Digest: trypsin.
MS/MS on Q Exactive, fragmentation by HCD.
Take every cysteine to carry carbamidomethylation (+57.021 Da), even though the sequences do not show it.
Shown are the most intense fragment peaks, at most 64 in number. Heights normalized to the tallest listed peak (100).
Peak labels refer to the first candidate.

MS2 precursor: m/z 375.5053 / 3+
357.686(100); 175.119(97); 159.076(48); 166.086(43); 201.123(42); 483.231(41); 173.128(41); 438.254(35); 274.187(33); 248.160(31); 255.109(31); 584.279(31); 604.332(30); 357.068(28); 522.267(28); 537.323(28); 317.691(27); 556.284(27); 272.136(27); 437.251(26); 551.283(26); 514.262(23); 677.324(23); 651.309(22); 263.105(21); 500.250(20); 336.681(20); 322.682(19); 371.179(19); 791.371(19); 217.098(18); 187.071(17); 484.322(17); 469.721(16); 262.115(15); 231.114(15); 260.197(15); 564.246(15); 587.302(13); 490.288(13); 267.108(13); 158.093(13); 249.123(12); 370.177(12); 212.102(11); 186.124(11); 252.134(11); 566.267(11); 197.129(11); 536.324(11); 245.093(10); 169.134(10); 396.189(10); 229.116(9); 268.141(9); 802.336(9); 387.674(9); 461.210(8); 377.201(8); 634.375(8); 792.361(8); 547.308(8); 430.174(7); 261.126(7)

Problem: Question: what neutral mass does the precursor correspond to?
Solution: In daltons, 1123.494, from (m/z − 1.00728) × 3.

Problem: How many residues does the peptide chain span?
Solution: 9 residues long.

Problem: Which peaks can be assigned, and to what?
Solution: y2+ 248.160; y3+ 377.201; y4+ 514.262; y5+ 677.324; y6+ 791.371; y6++ 396.189; y7++ 469.721; b2+ 187.071; y4-NH3++ 249.123; y6-NH3++ 387.674; y7-NH3++ 461.210; b4-H2O+ 430.174; a2+ 159.076

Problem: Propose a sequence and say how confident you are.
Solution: GEFNYHETK
Certainty: 99%

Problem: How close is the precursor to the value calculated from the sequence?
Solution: From the calculated m/z, 375.5051, an error of +0.6 ppm follows.

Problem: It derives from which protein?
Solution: Phosphoribosylformylglycinamidine synthase subunit PurL (purL, O67691), residues 127 to 135.

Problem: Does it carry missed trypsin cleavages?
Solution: It has none.

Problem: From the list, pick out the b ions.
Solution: b2.